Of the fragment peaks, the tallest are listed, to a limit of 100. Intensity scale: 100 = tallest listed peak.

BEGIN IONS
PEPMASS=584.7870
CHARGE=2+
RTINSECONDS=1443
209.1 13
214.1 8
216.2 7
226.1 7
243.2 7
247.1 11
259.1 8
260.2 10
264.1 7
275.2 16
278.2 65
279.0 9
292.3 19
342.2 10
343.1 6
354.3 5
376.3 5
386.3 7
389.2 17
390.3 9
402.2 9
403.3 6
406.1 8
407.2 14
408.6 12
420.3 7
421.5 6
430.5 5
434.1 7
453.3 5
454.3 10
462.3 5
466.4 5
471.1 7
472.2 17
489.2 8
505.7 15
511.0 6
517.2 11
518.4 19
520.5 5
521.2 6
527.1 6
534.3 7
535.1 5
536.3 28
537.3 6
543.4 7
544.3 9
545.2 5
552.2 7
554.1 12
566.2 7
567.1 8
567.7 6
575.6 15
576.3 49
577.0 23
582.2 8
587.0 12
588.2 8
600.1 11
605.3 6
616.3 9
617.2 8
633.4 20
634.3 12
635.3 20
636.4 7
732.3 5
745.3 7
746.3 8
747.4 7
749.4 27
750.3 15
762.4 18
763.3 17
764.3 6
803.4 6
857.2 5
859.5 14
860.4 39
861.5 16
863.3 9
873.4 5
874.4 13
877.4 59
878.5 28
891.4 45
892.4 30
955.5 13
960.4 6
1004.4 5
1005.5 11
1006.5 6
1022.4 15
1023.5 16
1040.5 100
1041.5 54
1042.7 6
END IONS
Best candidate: KYQNVEEMK
Estimated probability: 0.99
PTMs: none | Explained intensity: 57% | Bond coverage: 8 of 8 | Measured neutral mass: 1167.559 Da
Annotation:
- 260.2: y2-H2O
- 275.2: b2-NH3
- 278.2: y2
- 292.3: b2
- 389.2: y3-H2O
- 402.2: b3-H2O
- 407.2: y3
- 420.3: b3
- 517.2: b4-NH3
- 534.3: b4
- 536.3: y4
- 537.3: y4 isotope
- 616.3: b5-NH3
- 633.4: b5
- 635.3: y5
- 636.4: y5 isotope
- 745.3: b6-NH3
- 749.4: y6
- 750.3: y6 isotope
- 762.4: b6
- 859.5: y7-H2O
- 860.4: y7-NH3
- 861.5: y7-NH3 isotope
- 873.4: b7-H2O
- 874.4: b7-NH3
- 877.4: y7
- 878.5: y7 isotope
- 891.4: b7
- 892.4: b7 isotope
- 1004.4: b8-H2O
- 1005.5: b8-NH3
- 1006.5: b8-NH3 isotope
- 1022.4: b8
- 1023.5: y8-NH3
- 1040.5: y8
- 1041.5: y8 isotope

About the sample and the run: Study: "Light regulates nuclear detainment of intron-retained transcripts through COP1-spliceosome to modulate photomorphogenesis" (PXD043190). Species of origin: Arabidopsis thaliana. The study asks how light and the E3 ligase COP1 control intron retention and nuclear detainment of intron-retained transcripts through the spliceosome during Arabidopsis seedling photomorphogenesis. For this proteomics part, tagged dominant cop1-6 suppressor proteins (DCS1–DCS6) were immunoprecipitated from overexpression lines, and co-purified proteins were identified to define the DCS interactomes and their links to the spliceosome. Experimental condition: genotype: DCS6 overexpression (YFP tag); treatment: immunoprecipitation bait DCS6 (YFP tag). Enzyme used for proteolysis: trypsin. Acquisition details: instrument Orbitrap Fusion, fragmentation HCD. The fragment scans are low resolution (about ±0.5 m/z).